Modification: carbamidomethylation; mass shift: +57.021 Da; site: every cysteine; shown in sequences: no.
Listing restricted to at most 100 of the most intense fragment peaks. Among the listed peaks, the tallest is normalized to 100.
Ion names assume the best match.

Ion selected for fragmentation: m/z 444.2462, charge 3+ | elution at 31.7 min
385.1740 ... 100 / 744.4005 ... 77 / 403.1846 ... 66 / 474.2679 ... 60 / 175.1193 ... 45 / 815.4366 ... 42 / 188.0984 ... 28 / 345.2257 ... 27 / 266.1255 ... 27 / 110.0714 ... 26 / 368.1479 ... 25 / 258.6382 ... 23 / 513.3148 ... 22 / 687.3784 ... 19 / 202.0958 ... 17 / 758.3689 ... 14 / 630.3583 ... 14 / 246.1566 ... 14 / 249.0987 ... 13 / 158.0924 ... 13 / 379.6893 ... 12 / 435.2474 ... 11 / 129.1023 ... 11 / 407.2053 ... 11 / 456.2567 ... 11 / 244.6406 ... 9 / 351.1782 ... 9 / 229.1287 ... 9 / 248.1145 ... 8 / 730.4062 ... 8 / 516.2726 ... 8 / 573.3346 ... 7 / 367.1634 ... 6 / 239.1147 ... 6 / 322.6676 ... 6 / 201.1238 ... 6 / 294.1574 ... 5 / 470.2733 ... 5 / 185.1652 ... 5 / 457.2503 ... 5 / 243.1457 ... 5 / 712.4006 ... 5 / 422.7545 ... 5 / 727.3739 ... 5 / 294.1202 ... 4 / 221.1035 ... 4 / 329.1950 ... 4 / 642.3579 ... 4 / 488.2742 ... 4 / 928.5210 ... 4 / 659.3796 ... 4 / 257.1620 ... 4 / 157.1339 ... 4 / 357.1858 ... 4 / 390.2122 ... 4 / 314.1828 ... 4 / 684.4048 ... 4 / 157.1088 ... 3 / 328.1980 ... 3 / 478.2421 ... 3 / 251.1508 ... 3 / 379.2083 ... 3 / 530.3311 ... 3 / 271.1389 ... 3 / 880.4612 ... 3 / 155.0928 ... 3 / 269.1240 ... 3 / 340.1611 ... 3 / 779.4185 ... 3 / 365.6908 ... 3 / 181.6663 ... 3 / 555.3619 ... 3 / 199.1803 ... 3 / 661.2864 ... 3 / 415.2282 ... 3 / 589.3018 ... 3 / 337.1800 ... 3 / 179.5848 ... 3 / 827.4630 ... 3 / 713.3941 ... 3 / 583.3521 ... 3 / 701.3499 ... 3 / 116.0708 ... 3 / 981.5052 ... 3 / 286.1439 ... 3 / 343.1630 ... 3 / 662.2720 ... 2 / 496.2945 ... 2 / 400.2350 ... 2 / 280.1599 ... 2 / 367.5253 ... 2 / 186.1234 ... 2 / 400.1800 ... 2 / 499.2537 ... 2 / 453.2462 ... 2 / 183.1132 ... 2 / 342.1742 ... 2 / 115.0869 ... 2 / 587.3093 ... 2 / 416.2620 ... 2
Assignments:
| m/z | ion |
|---|---|
| 175.1193 | y1 +R |
| 416.2620 | y3 +LQ |
| 513.3148 | y4 +P |
| 257.1620 | y4^2 |
| 642.3579 | y5 +E |
| 779.4185 | y6 +H |
| 390.2122 | y6^2 |
| 880.4612 | y7 +T |
| 981.5052 | y8 +T |
| 157.1088 | y1-H2O |
| 158.0924 | y1-NH3 |
| 185.1652 | a2 |
| 110.0714 | immonium H |
Hits: {"VLHTTHEPLQR": "90%"}
PTMs: none; Explained intensity: 13%; Bonds covered: 7 of 10; Precursor neutral mass: 1329.717 Da; Order not fixed by the main ion series: V1-H3, L9-Q10

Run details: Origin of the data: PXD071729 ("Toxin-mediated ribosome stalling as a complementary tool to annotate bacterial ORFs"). Sample: Mycobacterium tuberculosis H37Rv. Digestion protease: trypsin. Which instrument? Orbitrap Eclipse.